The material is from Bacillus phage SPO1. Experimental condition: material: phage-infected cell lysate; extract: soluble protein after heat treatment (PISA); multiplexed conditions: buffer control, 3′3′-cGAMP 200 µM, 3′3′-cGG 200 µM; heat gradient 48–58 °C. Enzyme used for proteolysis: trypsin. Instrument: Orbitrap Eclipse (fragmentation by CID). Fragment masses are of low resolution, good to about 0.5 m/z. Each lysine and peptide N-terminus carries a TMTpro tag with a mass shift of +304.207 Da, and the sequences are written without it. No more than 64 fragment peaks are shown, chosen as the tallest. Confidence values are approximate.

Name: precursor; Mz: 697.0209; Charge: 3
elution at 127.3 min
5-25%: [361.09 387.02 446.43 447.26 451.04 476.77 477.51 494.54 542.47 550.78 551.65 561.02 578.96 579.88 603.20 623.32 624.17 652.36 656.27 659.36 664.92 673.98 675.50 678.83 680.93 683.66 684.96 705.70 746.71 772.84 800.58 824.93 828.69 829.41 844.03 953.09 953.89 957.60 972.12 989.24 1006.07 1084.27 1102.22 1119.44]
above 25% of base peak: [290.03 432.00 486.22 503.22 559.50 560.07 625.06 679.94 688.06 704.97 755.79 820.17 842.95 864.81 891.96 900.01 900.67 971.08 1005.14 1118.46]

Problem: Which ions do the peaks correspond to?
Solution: 361.09 y3 +ADR; 432.00 y4 +A; 578.96 y5 +M(+15.99); 679.94 y6 +T; 842.95 y7 +Y; 971.08 y8 +Q; 486.22 y8(2+); 1084.27 y9 +I; 542.47 y9(2+); 1005.14 b7; 1118.46 b8 +I; 559.50 b8(2+); 755.79 b11(2+) +QYT; 829.41 b12(2+) +M(+15.99); 864.81 b13(2+) +A; 900.67 b14(2+) +A; 957.60 b15(2+) +D; 550.78 b8-H2O(2+); 746.71 b11-H2O(2+); 820.17 b12-H2O(2+); 290.03 y2 or y5(2+); 579.88 y5 isotope; 680.93 y6 isotope; 844.03 y7 isotope; 972.12 y8 isotope; 1006.07 b7 isotope; 1119.44 b8 isotope

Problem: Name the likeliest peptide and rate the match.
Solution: SIGTNDLIQYTM(+15.99)AADR (prob. 0.99)

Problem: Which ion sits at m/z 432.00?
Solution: m/z 432.00 represents y4, namely the last 4 residues (AADR), charge 1+.

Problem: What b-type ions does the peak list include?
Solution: b7, b8, b11, b12, b13, b14 and b15.

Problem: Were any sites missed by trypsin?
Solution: Missed cleavages: none.